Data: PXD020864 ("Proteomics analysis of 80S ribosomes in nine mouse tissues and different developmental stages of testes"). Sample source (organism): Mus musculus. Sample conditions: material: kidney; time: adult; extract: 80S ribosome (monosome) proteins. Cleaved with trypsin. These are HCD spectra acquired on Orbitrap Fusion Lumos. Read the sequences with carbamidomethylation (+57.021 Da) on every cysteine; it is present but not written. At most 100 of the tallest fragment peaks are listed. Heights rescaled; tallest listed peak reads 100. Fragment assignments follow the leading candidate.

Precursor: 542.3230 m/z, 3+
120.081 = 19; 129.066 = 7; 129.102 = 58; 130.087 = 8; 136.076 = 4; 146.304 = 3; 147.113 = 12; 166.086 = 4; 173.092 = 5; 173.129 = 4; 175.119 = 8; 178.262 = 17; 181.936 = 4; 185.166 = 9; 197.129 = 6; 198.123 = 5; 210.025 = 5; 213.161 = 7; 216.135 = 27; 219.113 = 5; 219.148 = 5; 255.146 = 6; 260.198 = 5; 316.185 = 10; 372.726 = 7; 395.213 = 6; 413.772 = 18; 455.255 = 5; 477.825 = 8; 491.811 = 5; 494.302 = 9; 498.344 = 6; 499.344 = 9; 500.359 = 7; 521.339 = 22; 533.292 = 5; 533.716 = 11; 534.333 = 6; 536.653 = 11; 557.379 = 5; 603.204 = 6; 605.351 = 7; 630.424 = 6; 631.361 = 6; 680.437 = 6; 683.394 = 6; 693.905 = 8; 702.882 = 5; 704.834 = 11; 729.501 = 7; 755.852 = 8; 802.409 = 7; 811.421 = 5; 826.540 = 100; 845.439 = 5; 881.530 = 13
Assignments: 147.113 [y1], 260.198 [y2], 494.302 [y4], 631.361 [y5], 316.185 [y5++], 372.726 [y6++], 881.530 [b8], 683.394 [b12++], 129.102 [y1-H2O], 130.087 [y1-NH3], 536.653 [parent-NH3+++], 120.081 [F immonium]
Top hit: KVRPTLADLHSFLK, probability 90%
Modified residues: none; Chemical formula: C75H125N21O19; Theoretical neutral mass: 1623.9461 Da; Explained intensity: 28%; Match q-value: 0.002; Protein: Solute carrier family 12 member 3 (Slc12a3, P59158); Protein positions: 79-92; Residues the ladder does not order: K1-D8, S11-F12